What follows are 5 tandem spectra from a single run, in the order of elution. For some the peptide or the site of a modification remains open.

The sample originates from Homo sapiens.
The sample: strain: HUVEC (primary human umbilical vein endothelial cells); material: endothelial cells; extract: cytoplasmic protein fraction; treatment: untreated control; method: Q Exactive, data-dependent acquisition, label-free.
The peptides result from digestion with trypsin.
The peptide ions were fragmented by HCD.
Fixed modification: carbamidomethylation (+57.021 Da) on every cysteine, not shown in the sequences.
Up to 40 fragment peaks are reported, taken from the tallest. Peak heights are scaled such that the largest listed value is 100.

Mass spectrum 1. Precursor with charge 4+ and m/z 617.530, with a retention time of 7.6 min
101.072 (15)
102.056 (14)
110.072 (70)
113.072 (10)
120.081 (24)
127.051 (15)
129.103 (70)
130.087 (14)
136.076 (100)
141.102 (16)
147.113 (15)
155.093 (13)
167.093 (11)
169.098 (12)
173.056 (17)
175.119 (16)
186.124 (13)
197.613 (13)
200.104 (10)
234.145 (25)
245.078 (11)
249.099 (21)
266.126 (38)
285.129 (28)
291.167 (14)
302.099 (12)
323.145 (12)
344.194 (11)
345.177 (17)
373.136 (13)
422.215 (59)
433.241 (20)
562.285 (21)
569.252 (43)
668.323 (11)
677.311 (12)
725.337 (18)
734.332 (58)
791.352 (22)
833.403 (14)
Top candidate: HQGVMVGMGQK[+43.0058]DCYVGDEAQSK (prob. 65%); alternatively [+43.0058]-HQGVMVGMGQKDCYVGDEAQSK (prob. 20%)
The fragments leave the site open.
Source protein: Beta-actin-like protein 2 (ACTBL2, Q562R1)
Peak annotations (best match):
* 147.113 = y1
* 234.145 = y2
* 433.241 = y4
* 562.285 = y5
* 677.311 = y6
* 734.332 = y7
* 833.403 = y8
* 266.126 = b2
* 323.145 = b3
* 422.215 = b4
* 129.103 = y1-H2O
* 130.087 = y1-NH3
* 344.194 = y3-H2O
* 345.177 = y3-NH3
* 249.099 = b2-NH3
* 173.056 = int GD
* 200.104 = int AQ
* 245.078 = int DE
* 302.099 = int GDE
* 373.136 = int GDEA
* 101.072 = imm. Q
* 102.056 = imm. E
* 110.072 = imm. H
* 136.076 = imm. Y

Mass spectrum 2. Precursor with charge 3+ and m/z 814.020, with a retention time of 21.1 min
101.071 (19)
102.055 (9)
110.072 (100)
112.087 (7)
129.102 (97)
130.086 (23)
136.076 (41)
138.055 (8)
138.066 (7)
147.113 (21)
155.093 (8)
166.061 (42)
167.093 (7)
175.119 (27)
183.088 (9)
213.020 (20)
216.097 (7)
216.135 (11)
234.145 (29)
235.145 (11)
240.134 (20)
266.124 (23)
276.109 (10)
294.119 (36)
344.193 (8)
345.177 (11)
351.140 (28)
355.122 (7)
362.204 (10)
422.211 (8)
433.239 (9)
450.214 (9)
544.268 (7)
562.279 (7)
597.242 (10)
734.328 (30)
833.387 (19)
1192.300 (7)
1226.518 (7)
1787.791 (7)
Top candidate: HQGVM[+15.9949]VGMGQKDCYVGDEAQSK (prob. 55%); alternatively HQGVMVGM[+15.9949]GQKDCYVGDEAQSK (prob. 35%)
The fragments leave the site open.
Source protein: Beta-actin-like protein 2 (ACTBL2, Q562R1)
Peak annotations (best match):
* 147.113 = y1
* 234.145 = y2
* 362.204 = y3
* 433.239 = y4
* 562.279 = y5
* 734.328 = y7
* 833.387 = y8
* 266.124 = b2
* 422.211 = b4
* 129.102 = y1-H2O
* 130.086 = y1-NH3
* 216.135 = y2-H2O
* 344.193 = y3-H2O
* 345.177 = y3-NH3
* 544.268 = y5-H2O
* 216.097 = int QS
* 101.071 = imm. Q
* 102.055 = imm. E
* 110.072 = imm. H
* 136.076 = imm. Y

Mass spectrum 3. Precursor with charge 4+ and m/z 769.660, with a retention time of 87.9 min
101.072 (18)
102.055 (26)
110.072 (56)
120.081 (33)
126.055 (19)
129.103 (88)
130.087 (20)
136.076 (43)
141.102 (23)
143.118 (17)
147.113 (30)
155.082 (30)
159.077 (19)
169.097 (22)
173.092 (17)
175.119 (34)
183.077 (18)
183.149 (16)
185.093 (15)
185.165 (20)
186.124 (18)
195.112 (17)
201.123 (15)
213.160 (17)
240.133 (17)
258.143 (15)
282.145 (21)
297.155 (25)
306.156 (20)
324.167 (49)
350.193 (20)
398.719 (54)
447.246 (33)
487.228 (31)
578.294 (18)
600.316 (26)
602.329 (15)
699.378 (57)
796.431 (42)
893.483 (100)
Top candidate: VSHYIINSSGPRPPVPPSPAQPPPGVSPSR at M+1 (prob. 90%)
Share of listed intensity explained: 63% | Cleavages seen: 9 of 29 | Source protein: Adapter molecule crk (CRK, P46108)
Peak annotations:
* 175.119 = y1
* 602.329 = y6
* 699.378 = y7
* 350.193 = y7^2+
* 796.431 = y8
* 398.719 = y8^2+
* 893.483 = y9
* 447.246 = y9^2+
* 324.167 = b3
* 487.228 = b4
* 600.316 = b5
* 578.294 = b11^2+
* 169.097 = b2-H2O
* 306.156 = b3-H2O
* 155.082 = int GP
* 185.093 = int PS
* 195.112 = int PP
* 282.145 = int PPS
* 297.155 = int PAQ
* 101.072 = imm. Q
* 110.072 = imm. H
* 136.076 = imm. Y

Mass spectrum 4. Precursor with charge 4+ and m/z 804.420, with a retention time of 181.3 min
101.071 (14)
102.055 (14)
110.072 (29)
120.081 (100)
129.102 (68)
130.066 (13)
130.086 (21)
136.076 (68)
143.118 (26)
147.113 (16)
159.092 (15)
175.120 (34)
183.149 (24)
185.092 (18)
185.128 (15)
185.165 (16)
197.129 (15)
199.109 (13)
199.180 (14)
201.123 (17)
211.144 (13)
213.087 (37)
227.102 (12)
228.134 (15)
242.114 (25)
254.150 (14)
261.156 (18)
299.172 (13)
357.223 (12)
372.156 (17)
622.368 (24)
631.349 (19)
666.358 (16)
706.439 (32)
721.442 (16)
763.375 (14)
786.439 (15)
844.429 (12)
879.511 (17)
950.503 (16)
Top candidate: RTVPPAVTGITFLSGGQ[+0.9840]SEEEASINLNAINK (prob. 65%); alternatively RTVPPAVTGITFLSGGQSEEEASINLNAINK at M+1 (prob. 10%); alternatively RTVPPAVTGITFLSGGQSEEEASIN[+0.9840]LNAINK (prob. 10%); alternatively RTVPPAVTGITFLSGGQSEEEASINLN[+0.9840]AINK (prob. 5%)
Source protein: Fructose-bisphosphate aldolase A (ALDOA, P04075)
Peak annotations (best match):
* 147.113 = y1
* 261.156 = y2
* 786.439 = y7
* 357.223 = b3
* 622.368 = b6
* 721.442 = b7
* 879.511 = b9
* 950.503 = b19^2+
* 129.102 = y1-H2O
* 130.086 = y1-NH3
* 299.172 = int LNA
* 102.055 = imm. E
* 120.081 = imm. F

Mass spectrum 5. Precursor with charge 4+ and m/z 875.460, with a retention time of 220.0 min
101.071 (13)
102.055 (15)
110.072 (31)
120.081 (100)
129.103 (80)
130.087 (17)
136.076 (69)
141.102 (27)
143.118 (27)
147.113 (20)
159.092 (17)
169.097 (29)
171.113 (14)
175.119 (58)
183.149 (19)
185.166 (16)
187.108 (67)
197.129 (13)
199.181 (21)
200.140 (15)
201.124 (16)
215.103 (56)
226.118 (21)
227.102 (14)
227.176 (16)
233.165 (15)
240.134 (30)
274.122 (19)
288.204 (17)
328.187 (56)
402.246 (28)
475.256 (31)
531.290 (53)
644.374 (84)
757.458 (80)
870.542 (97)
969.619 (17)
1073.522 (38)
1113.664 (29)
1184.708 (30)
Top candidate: DVLFLKDCVGPEVEKACANPAAGSVILLENLR at M+1 (prob. 90%)
Share of listed intensity explained: 71% | Cleavages seen: 14 of 31 | Source protein: Phosphoglycerate kinase 1 (PGK1, P00558)
Peak annotations:
* 175.119 = y1
* 288.204 = y2
* 402.246 = y3
* 531.290 = y4
* 644.374 = y5
* 757.458 = y6
* 870.542 = y7
* 969.619 = y8
* 1113.664 = y10
* 1184.708 = y11
* 215.103 = b2
* 328.187 = b3
* 475.256 = b4
* 1073.522 = b19^2+
* 187.108 = a2
* 141.102 = int PA-CO
* 169.097 = int PA
* 199.181 = int IL-CO
* 200.140 = int KA
* 227.102 = int PE
* 227.176 = int IL
* 240.134 = int PAA
* 102.055 = imm. E
* 120.081 = imm. F